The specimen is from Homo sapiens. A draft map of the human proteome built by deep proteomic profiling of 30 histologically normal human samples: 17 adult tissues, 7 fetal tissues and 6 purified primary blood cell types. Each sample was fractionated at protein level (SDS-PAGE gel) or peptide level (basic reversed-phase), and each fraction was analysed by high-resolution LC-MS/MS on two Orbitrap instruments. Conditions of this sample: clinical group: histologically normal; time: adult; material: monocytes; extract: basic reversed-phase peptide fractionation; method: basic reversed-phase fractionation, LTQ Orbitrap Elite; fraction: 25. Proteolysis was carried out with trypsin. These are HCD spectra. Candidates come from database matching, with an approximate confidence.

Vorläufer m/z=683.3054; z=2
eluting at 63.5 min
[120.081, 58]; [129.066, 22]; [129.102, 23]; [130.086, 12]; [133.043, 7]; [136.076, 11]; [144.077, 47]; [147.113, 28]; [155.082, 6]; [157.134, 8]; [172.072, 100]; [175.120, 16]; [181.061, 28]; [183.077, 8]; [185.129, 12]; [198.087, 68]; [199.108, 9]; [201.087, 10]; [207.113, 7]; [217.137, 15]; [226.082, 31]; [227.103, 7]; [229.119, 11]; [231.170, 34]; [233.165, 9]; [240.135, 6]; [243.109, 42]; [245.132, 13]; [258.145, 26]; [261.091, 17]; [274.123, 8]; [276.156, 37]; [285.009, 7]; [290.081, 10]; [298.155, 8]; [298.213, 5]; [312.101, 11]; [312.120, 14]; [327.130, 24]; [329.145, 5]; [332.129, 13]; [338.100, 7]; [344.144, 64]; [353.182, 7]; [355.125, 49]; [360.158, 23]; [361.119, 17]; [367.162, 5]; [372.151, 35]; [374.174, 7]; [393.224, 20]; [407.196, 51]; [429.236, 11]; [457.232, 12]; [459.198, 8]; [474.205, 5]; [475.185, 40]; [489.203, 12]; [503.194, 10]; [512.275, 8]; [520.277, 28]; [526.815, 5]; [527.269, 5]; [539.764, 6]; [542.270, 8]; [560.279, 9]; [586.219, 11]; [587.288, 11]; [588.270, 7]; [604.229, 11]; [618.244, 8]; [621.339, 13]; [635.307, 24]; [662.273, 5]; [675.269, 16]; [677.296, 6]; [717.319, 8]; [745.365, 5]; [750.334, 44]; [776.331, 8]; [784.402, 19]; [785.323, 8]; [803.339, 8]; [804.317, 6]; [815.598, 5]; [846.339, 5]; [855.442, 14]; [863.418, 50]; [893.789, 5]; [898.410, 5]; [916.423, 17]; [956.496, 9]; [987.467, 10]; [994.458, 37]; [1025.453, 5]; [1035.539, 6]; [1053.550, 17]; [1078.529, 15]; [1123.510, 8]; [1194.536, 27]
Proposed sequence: (carb)-QAEMLDDLMEK, 0.99
Monoisotopic mass: 1364.5952 Da
Intensity explained: 55%
Backbone bonds with an ion: 10 of 10
Protein: Adenylate kinase 2, mitochondrial (AK2, P54819)
Location: 107-117
Neutral mass: 1364.596 Da
Order not fixed by the main ion series: none
Peaks accounted for: 129.102 y1-H2O; 130.086 y1-NH3; 144.077 a1; 147.113 y1; 172.072 b1; 183.077 int AE-H2O; 201.087 int AE; 217.137 int ML-CO; 226.082 b2-NH3; 229.119 int LD; 243.109 b2; 245.132 int ML; 258.145 y2-H2O; 261.091 int EM; 276.156 y2; 332.129 int AEM; 344.144 int LDD; 355.125 b3-NH3; 360.158 int MLD; 372.151 b3; 374.174 int EML; 407.196 y3; 457.232 int LDDL; 475.185 int MLDD; 489.203 int EMLD; 503.194 b4; 520.277 y4; 635.307 y5; 750.334 y6; 863.418 y7; 994.458 y8; 1123.510 y9; 1194.536 y10